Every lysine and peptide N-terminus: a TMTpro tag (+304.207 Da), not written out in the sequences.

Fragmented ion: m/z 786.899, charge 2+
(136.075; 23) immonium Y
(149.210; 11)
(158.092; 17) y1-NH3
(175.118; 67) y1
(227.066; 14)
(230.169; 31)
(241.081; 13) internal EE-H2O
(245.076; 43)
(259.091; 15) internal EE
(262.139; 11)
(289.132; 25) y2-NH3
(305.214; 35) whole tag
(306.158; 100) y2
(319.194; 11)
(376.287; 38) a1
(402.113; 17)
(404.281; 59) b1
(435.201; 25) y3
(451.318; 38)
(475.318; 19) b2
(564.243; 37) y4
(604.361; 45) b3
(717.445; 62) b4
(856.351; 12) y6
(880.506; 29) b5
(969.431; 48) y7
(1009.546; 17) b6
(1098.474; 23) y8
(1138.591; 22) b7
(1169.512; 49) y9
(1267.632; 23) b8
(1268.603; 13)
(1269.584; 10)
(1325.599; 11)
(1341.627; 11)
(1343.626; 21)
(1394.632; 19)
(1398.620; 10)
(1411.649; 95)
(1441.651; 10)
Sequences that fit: {"VAELYEEEMR": "99%"}
Chemical formula: C62[13C]7H110N14[15N]2O23S | Calculated mass: 1571.7826 Da | Intensity explained: 68% | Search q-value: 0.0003 | Source protein: Desmin (Des, P31001) | Measured neutral mass: 1571.783 Da | Residues the ladder does not order: none

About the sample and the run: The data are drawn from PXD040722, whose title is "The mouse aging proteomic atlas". The sample material stems from Mus musculus. Tissue pulverised in liquid nitrogen; whole-tissue lysate in Laemmli buffer or low-soluble fraction after SDS/water washes; S-Trap trypsin digestion, TMT16plex labelling, high-pH RP fractionation; nano-LC C18 on Orbitrap Fusion Lumos, positive DDA. Conditions of this sample: strain: C57BL/6J; genotype: wild type; mixed in run: ages 6, 15, 24 and 30 months. Digestion: trypsin. Data were collected on Orbitrap Fusion Lumos.